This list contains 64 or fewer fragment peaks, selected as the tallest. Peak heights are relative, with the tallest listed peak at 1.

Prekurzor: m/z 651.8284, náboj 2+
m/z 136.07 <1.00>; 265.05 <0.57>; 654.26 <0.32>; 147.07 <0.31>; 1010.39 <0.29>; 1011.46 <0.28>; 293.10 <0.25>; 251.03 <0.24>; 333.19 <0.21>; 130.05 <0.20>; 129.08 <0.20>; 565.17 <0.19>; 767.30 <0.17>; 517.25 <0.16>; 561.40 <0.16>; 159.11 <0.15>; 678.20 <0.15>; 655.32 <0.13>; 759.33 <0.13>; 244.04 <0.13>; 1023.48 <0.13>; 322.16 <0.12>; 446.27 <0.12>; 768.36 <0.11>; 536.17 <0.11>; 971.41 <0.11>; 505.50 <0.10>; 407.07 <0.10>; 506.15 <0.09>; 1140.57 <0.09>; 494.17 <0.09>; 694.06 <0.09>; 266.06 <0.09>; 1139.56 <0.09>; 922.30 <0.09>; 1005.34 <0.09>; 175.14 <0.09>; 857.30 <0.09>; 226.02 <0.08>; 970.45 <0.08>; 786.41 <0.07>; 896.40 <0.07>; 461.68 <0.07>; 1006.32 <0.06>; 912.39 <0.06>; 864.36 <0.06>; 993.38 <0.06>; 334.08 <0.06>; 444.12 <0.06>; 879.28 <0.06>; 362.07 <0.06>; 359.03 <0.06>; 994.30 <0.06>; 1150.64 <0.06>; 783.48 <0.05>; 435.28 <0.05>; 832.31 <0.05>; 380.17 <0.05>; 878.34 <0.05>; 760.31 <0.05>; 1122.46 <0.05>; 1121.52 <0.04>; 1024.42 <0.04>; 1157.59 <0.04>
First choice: YENEIHALWK [0.99]
Mods: none
Formula: C61H87N15O17
Calculated mass: 1301.6404 Da
Precursor error: +1.4 ppm
Cleavages seen: 9 of 9
Order taken from the database: none
Labelled peaks:
147.07 → y1
333.19 → y2
446.27 → y3
517.25 → y4
654.26 → y5
767.30 → y6
896.40 → y7
1010.39 → y8
1139.56 → y9
293.10 → b2
407.07 → b3
536.17 → b4
786.41 → b6
857.30 → b7
970.45 → b8
129.08 → y1-H2O
130.05 → y1-NH3
878.34 → y7-H2O
993.38 → y8-NH3
1121.52 → y9-H2O
1122.46 → y9-NH3
561.40 → y9-H2O++
265.05 → a2
159.11 → immonium W
655.32 → y5 isotope
768.36 → y6 isotope

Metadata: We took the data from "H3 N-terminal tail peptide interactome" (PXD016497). The sample comes from Xenopus laevis. The sample: material: egg extract; extract: biotinylated H3.3 N-terminal tail peptide pull-down, streptavidin beads. Proteins were subjected to digestion with trypsin. Instrument: Orbitrap Fusion (fragmentation by HCD). Fragment tolerance: 0.5 m/z.